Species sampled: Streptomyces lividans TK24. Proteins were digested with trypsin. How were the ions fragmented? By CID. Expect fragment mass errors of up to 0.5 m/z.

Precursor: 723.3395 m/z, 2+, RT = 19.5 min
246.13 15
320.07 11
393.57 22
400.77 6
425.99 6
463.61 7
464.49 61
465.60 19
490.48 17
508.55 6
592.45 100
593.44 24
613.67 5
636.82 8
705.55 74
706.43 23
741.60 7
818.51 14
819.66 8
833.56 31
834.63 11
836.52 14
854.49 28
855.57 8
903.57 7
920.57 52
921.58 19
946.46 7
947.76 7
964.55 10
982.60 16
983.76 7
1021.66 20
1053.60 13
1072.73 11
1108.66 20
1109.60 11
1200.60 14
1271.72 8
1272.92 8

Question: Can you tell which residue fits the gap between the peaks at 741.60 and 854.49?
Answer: The gap is 112.89, which matches leucine or isoleucine (L/I), residue mass 113.08.

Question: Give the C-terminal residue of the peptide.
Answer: R, arginine.

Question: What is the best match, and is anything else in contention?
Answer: SSYSTSQIQAM[Oxidation]AR
How sure: confident, 99%

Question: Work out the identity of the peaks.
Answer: 246.13 y2, 464.49 y4, 465.60 y4 isotope, 592.45 y5, 593.44 y5 isotope, 705.55 y6, 706.43 y6 isotope, 741.60 b7, 833.56 y7, 834.63 y7 isotope, 836.52 b8-H2O, 854.49 b8, 855.57 b8 isotope, 903.57 y8-NH3, 920.57 y8, 921.58 y8 isotope, 964.55 b9-H2O, 982.60 b9, 983.76 b9 isotope, 1021.66 y9, 1053.60 b10, 1108.66 y10, 1109.60 y10 isotope, 1200.60 b11

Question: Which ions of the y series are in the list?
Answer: y2, y4, y5, y6, y7, y8, y9 and y10.

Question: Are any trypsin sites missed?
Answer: No.

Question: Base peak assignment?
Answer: Identity of m/z 592.45: y5 - the last 5 residues (QAMAR), charge 1+.